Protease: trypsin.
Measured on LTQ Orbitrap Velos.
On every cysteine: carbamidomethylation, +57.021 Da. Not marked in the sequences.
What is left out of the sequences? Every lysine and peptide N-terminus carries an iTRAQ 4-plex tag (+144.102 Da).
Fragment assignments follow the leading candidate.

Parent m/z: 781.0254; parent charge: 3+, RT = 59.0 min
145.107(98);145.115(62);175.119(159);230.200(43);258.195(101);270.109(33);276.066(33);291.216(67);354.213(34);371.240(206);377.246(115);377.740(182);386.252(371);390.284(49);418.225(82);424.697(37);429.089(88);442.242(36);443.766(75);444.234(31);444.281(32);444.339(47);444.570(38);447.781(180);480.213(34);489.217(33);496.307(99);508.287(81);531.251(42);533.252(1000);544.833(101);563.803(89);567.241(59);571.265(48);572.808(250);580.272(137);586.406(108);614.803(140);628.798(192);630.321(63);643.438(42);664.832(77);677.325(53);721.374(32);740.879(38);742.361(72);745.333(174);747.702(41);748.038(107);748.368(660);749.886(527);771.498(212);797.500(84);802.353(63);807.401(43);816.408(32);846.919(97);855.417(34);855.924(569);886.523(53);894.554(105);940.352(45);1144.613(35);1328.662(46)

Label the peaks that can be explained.
  145.107 tag ion
  175.119 y1
  230.200 a1
  258.195 b1
  270.109 PDG internal
  276.066 CD internal
  354.213 y3-NH3
  371.240 y3
  377.740 y5-NH3++
  386.252 y5++
  418.225 b2
  443.766 y6++
  508.287 y7++
  533.252 b3
  563.803 y8-H2O++
  572.808 y8++
  643.438 y4
  664.832 y10-H3PO4++
  721.374 y11-H3PO4++
  745.333 b5
  748.368 precursor-H3PO4+++
  749.886 y12-H3PO4++
  771.498 y5
  802.353 b6
  807.401 y13-H3PO4++
  855.924 y14-H3PO4++
  886.523 y6
  1144.613 y8
  1328.662 y10-H3PO4

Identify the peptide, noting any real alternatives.
LCDPDGLS[+79.9663]DEEDQKPVR
Chance of being right: 0.99
Other possibilities: nothing close

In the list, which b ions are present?
b1, b2, b3, b5 and b6.

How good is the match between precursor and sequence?
The theoretical value, m/z 781.0256, yields a relative error of -0.2 ppm.